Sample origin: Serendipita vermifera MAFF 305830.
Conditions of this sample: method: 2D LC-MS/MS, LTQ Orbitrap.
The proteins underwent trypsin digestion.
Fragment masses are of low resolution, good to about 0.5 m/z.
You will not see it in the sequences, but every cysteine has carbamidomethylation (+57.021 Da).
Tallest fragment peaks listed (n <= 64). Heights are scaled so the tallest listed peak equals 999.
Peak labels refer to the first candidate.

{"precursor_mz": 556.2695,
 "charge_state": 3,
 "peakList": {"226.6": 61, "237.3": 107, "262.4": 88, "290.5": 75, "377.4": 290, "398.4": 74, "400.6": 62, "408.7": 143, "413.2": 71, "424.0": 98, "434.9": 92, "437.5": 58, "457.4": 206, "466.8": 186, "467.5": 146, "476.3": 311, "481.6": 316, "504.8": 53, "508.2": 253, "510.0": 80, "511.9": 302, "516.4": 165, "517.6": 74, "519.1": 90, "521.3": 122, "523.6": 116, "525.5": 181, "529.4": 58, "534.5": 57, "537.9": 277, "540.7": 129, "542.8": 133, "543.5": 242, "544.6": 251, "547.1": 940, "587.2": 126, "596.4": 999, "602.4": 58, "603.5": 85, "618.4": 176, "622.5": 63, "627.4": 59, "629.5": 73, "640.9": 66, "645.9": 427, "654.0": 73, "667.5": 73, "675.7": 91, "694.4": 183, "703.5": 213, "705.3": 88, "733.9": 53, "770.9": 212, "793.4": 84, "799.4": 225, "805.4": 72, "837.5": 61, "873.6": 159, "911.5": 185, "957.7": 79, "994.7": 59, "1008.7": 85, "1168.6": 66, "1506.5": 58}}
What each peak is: b12 2+ 596.4, y5 547.1, b13 2+ 645.9, b9 2+ 481.6, y4 476.3, b5-H2O 508.2, b8 799.4, b14 2+ 703.5, b14-H2O 2+ 694.4, b10 2+ 525.5, y6 618.4, b10-H2O 2+ 516.4, b12-H2O 2+ 587.2, y8 2+ 434.9, y7 705.3, y15 2+ 805.4, y5-H2O 529.4
Candidate: GIHFASGEYSAAVDSR
Estimated confidence: high
Not ruled out: n/a
PTMs: none
Chemical formula: C72H107N21O25
Theoretical neutral mass: 1665.7747 Da
Precursor error: +7.2 ppm
Cleavages seen: 8 of 15
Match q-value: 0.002
Measured neutral mass: 1665.787 Da
Residues the ladder does not order: I2-E8, S15-R16